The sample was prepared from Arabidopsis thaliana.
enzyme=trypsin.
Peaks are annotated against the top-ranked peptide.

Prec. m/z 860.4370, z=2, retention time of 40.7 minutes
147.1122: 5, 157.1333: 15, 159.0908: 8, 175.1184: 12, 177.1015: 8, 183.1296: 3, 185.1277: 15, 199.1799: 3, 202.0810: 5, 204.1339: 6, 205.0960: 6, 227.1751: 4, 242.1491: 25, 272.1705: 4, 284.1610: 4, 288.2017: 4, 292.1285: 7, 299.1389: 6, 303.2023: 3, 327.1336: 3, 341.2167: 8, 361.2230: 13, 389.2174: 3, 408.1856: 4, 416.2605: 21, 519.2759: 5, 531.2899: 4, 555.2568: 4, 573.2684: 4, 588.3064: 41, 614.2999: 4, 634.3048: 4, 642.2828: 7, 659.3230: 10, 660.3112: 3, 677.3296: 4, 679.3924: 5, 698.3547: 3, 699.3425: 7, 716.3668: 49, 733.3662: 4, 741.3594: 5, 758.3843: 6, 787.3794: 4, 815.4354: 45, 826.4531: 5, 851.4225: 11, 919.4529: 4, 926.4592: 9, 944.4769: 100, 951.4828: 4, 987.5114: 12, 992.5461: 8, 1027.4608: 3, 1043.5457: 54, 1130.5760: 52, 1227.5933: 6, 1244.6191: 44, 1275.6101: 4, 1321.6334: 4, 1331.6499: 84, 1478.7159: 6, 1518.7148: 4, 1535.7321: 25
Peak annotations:
175.1184	y1 +R
288.2017	y2 +I
416.2605	y3 +Q
531.2899	y4 +D
588.3064	y5 +G
716.3668	y6 +Q
815.4354	y7 +V
944.4769	y8 +E
1043.5457	y9 +V
1130.5760	y10 +S
1244.6191	y11 +N
1331.6499	y12 +S
1478.7159	y13 +F
1535.7321	y14 +G
185.1277	b2 +AL
242.1491	b3 +G
389.2174	b4 +F
677.3296	b7 +SNS
698.3547	y6-H2O
699.3425	y6-NH3
926.4592	y8-H2O
1227.5933	y11-NH3
614.2999	y11-NH3 2+
1518.7148	y14-NH3
573.2684	b6-NH3
758.3843	b8-H2O
157.1333	a2
361.2230	a4
851.4225	p-H2O 2+
177.1015	int(GF-CO)
202.0810	int(SN)
205.0960	int(GF)
292.1285	int(GFS)
Candidates:
#1 ALGFSNSVEVQGDQIR [99%]
PTMs: none; Elemental formula: C73H118N22O26; Monoisotopic mass: 1718.8588 Da; Share of listed intensity explained: 82%; Backbone bonds with an ion: 14 of 15; Order not shown by the fragments: A1-L2